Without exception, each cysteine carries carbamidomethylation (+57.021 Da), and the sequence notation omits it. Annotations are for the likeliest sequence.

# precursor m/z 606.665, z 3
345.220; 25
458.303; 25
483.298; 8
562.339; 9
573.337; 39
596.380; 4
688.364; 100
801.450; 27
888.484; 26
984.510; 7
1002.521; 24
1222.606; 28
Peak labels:
y3: 345.220
y4: 458.303
y5: 573.337
y6: 688.364
y7: 801.450
y8: 888.484
y9: 1002.521
y11: 1222.606
b5: 483.298
b6: 596.380
y9-H2O: 984.510
Top hit: GILAQLGYNSLDDIIGR
Confidence: 99%
Modifications: none
Chemical formula: C80H132N22O26
Calculated monoisotopic mass: 1816.9683 Da
Bond coverage: 9 of 16
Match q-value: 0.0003
Neutral mass: 1816.973 Da
Order taken from the database: G1-Q5, G7-Y8, I15-R17

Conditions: Source species: Arabidopsis thaliana. Recorded for this sample: strain: Col-0; time: 2.5 weeks growth; medium: soil, 16 hour photoperiod. Enzymatic digestion was performed using trypsin. MS instrument: Q Exactive.